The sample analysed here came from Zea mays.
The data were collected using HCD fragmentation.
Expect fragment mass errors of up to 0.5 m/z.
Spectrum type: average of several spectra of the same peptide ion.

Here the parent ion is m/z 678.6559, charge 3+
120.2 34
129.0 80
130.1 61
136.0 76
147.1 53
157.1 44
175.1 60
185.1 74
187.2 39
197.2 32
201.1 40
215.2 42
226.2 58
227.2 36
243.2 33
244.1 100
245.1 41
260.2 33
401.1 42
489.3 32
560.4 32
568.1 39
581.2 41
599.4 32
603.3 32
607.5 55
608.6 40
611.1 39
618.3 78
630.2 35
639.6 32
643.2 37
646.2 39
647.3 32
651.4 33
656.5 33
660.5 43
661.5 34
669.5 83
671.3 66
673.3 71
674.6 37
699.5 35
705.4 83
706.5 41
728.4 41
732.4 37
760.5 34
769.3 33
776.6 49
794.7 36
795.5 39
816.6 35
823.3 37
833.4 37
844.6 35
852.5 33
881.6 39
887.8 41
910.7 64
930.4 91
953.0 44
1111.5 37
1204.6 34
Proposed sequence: LTYALMHC(+57.02)NPQSESNLR (0.99)
Modifications: carbamidomethylation on C8; Formula: C85H136N26O28S2; Theoretical neutral mass: 2032.9459 Da; Intensity explained: 27%; Cleavages seen: 8 of 16
Fragment ions: 136.0 = Imm-Y, 157.1 = y1-H2O, 175.1 = y1, 187.2 = a2, 215.2 = b2, 489.3 = y4, 618.3 = y5, 671.3 = y11 2+, 705.4 = y6, 706.5 = y6 iso1, 833.4 = y7, 910.7 = y15 2+, 930.4 = b16 2+ or y8, 1204.6 = y10